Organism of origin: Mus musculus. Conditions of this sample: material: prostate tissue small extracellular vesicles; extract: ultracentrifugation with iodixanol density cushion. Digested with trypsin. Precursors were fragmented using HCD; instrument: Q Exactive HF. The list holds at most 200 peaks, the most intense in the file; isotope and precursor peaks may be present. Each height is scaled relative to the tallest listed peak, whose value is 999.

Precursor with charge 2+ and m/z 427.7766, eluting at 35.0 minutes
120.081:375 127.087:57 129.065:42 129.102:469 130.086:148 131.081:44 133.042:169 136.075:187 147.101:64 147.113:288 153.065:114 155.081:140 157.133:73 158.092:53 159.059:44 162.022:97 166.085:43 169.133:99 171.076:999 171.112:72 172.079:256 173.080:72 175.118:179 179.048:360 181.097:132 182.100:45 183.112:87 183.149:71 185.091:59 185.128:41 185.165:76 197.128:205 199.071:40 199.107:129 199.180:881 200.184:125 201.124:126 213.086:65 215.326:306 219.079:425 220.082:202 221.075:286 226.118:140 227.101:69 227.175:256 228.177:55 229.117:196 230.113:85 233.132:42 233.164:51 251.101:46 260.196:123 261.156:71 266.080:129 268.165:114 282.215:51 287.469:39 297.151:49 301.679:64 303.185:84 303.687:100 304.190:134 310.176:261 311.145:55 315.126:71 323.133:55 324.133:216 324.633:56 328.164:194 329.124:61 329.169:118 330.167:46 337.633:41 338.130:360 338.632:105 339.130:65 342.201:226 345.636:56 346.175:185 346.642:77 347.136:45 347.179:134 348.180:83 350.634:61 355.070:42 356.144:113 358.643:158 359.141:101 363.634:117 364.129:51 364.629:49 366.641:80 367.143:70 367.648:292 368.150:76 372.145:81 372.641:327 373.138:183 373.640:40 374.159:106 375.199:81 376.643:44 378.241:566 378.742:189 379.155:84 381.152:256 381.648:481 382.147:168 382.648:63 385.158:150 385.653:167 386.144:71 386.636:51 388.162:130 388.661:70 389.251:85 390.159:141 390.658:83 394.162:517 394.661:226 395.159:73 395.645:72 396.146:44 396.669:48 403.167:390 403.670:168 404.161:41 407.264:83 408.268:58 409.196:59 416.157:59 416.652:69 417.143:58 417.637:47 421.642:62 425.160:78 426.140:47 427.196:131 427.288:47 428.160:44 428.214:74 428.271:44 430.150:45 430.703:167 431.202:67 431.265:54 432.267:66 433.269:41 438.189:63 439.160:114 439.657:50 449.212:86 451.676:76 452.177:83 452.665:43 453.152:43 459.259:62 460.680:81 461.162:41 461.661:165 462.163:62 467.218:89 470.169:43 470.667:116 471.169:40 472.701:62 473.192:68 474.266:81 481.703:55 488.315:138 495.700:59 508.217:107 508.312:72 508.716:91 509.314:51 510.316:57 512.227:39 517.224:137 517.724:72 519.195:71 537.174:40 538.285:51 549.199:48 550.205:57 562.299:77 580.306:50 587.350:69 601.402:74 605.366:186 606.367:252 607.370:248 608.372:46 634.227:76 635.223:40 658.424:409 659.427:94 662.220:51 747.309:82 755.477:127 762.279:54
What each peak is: 175.118 y1 +R, 389.251 y3 +TL, 488.315 y4 +V, 601.402 y5 +L, 658.424 y6 +G, 755.477 y7 +P, 378.241 y7++, 197.128 b2 +VP, 158.092 y1-NH3, 169.133 a2, 378.742 y7++ iso1, 659.427 y6 iso1
Best hit: VPGLVTLR (90%)
Formula: C39H71N11O10; Theoretical neutral mass: 853.5385 Da; Matched intensity: 9%; Order not shown by the fragments: T6-L7